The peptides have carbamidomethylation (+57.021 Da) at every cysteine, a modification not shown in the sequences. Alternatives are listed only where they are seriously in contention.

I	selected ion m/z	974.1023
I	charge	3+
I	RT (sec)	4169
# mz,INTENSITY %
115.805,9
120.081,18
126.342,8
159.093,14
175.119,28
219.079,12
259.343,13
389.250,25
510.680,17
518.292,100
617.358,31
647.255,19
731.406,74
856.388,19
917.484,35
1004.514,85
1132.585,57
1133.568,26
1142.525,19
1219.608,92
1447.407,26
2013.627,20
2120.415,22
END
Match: MSDQNAASWGYFNTQSQSWNVETLR - 90%
Mods: none; Protein: Sedoheptulokinase (SHPK, Q9UHJ6); Protein positions: 194-218; Precursor neutral mass: 2919.285 Da; Order not shown by the fragments: M1-S2, D3-A6, A7-Q15, T23-L24
Peaks accounted for: 175.12 y1 | 389.25 y3 | 518.29 y4 | 617.36 y5 | 731.41 y6 | 917.48 y7 | 1004.51 y8 | 1132.59 y9 | 1219.61 y10 | 219.08 b2 | 647.26 b6 | 120.08 F immonium | 159.09 W immonium

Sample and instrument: Origin (species): Homo sapiens. Dissociation method: HCD.